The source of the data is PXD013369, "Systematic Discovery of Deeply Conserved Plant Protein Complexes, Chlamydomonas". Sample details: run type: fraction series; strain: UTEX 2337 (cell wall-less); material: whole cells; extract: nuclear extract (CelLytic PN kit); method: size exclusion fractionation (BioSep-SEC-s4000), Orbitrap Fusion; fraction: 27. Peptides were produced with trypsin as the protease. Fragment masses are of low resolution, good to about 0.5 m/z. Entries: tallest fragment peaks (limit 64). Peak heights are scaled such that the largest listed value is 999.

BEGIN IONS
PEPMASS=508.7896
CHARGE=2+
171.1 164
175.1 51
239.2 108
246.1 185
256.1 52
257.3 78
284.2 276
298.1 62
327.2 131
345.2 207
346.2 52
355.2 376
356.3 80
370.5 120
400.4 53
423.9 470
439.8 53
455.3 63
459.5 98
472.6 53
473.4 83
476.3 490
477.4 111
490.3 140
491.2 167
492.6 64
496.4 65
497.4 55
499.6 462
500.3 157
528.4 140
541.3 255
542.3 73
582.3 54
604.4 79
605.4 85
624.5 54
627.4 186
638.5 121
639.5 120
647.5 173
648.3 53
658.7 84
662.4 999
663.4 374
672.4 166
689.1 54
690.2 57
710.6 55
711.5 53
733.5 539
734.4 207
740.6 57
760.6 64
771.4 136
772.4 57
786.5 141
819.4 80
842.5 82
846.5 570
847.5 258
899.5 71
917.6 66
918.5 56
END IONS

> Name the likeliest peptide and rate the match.
VALAWMVAR
Posterior probability: 0.99

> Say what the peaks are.
| m/z | ion |
|---|---|
| 171.1 | b(2) |
| 175.1 | y(1) |
| 246.1 | y(2) |
| 284.2 | b(3) |
| 327.2 | y(3)-H2O or a(4) |
| 345.2 | y(3) |
| 355.2 | b(4) |
| 356.3 | b(4) 13C |
| 423.9 | y(7)^2 |
| 459.5 | y(8)^2 |
| 476.3 | y(4) |
| 477.4 | y(4) 13C |
| 499.6 | precursor-H2O^2 |
| 541.3 | b(5) |
| 542.3 | b(5) 13C |
| 662.4 | y(5) |
| 663.4 | y(5) 13C |
| 672.4 | b(6) |
| 733.5 | y(6) |
| 734.4 | y(6) 13C |
| 771.4 | b(7) |
| 772.4 | b(7) 13C |
| 842.5 | b(8) |
| 846.5 | y(7) |
| 847.5 | y(7) 13C |
| 899.5 | y(8)-H2O |
| 917.6 | y(8) |

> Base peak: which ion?
The peak at m/z 662.4 is y(5): the last 5 residues (WMVAR), charge 1+.